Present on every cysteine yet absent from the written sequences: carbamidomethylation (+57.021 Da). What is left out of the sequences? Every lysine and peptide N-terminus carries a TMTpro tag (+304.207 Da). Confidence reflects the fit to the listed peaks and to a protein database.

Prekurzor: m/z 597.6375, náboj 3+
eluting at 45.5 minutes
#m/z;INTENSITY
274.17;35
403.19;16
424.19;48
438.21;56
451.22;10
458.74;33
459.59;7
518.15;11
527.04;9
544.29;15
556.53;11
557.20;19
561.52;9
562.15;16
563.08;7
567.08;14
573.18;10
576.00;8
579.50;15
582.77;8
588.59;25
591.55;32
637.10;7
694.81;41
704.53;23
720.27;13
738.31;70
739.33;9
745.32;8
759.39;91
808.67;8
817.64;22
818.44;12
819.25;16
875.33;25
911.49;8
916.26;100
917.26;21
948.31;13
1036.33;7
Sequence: QASFHPDVSDEVR, probability 0.99
PTMs: only the fixed ones
Elemental formula: C71[13C]7H120N20[15N]2O26
Calculated mass: 1789.8920 Da
Error: -0.7 ppm
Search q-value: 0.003
Protein: Talin-2 (TLN2, Q9Y4G6)
Taxon: Homo sapiens
Observed mass: 1789.891 Da
Stretches of unproven order: Q1-F4, V8-S9
Fragment ions:
ion	m/z
y_2	274.17
y_3	403.19
b_5^2+	438.21
y_8^2+	458.74
y_4	518.15
y_9^2+	527.04
b_7^2+	544.29
b_3-H2O	573.18
b_9^2+	637.10
b_10^2+	694.81
y_6	704.53
b_4-H2O	720.27
b_4	738.31
b_4 M+1	739.33
b_11^2+	759.39
b_12^2+	808.67
y_7	819.25
b_5	875.33
y_8	916.26
y_8 M+1	917.26
y_9-NH3	1036.33

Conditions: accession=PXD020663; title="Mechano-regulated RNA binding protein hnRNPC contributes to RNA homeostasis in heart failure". Sample source (organism): Homo sapiens. Digestion was done with trypsin. For these measurements the instrument was Orbitrap Fusion Lumos and fragmentation was done by CID. Fragment tolerance: 0.5 m/z.